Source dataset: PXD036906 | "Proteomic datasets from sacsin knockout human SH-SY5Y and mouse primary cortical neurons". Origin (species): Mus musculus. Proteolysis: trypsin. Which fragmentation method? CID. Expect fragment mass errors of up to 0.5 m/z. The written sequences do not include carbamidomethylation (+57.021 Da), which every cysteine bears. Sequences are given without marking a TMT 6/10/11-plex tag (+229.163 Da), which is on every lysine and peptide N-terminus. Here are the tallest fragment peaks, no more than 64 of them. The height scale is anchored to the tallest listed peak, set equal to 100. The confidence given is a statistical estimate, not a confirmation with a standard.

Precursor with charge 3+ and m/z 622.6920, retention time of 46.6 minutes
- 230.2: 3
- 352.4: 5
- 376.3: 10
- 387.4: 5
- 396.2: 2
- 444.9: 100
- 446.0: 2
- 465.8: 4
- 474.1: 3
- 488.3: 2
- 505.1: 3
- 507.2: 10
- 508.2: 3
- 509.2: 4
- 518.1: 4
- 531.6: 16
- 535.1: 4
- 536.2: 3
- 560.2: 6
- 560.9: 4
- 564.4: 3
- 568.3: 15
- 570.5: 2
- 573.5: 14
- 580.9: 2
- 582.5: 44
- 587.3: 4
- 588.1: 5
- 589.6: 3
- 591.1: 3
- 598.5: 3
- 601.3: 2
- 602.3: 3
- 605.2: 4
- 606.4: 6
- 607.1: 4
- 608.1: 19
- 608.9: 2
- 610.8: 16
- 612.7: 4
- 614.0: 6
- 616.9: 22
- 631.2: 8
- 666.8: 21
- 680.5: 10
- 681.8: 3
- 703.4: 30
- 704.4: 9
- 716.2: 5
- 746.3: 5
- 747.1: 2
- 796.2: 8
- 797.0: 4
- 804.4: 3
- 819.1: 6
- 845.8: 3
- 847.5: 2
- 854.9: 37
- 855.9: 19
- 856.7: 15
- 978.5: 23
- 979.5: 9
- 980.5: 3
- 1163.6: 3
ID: GKEDSSTPVMK (confident)
Monoisotopic mass: 1865.0537 Da; Matched intensity: 53%; Bond coverage: 7 of 10; Protein: DIS3-like exonuclease 2 (Dis3l2, Q8CI75); Protein positions: 199-209
Annotated peaks: b4++ 444.9; b7++ 582.5; y4 703.4; y7 978.5; parent-H2O+++ 616.9; b6++ 531.6; b7-H2O++ 573.5; y1 376.3; y2 507.2; b9++ 680.5; y7 M+1 979.5; y4 M+1 704.4; b8++ 631.2; y3 606.4; y2 M+1 508.2; b7 1163.6; y5 804.4; b5++ 488.3